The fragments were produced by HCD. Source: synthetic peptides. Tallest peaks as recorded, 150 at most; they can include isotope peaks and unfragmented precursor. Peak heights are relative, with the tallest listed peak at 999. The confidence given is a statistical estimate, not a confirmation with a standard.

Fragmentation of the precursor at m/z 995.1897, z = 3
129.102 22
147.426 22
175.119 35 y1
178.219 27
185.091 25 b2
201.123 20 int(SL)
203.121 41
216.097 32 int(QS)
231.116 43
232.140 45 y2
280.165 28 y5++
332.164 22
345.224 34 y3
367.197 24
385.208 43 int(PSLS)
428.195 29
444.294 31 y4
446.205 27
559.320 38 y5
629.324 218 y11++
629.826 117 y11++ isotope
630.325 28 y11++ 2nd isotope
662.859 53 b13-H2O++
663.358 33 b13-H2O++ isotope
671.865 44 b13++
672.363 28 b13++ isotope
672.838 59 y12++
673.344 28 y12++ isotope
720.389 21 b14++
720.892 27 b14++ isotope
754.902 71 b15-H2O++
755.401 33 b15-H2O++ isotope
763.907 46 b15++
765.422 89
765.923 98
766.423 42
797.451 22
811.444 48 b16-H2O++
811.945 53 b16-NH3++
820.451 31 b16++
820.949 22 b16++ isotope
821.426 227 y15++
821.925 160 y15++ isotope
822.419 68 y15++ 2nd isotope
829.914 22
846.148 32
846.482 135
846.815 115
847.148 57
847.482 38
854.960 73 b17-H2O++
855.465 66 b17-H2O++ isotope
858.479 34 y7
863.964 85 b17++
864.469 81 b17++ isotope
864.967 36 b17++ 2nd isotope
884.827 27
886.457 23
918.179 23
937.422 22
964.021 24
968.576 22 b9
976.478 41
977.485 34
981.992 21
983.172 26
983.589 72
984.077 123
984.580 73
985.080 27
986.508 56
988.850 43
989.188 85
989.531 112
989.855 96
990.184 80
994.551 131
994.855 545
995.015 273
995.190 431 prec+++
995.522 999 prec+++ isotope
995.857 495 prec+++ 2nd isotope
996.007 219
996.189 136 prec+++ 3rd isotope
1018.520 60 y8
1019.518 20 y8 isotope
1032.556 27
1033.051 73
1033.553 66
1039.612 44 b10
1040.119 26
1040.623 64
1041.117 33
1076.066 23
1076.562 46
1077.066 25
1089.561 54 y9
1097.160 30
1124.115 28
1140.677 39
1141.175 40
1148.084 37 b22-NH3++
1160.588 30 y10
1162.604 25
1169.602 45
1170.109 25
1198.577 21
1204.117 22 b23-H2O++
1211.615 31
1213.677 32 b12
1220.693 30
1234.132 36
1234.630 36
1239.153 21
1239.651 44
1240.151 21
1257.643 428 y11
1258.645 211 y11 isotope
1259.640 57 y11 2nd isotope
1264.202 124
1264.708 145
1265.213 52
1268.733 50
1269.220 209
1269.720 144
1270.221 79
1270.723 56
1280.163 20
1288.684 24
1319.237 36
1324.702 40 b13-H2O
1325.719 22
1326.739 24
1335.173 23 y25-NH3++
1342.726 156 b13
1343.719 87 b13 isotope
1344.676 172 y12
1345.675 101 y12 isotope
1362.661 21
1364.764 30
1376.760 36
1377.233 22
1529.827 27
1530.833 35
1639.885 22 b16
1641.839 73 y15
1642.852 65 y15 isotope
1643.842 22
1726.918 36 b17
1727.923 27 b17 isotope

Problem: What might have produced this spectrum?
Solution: SPLQSLKTIASSEPSLSPAAC(cam)WIDVLGR
Certainty: 95%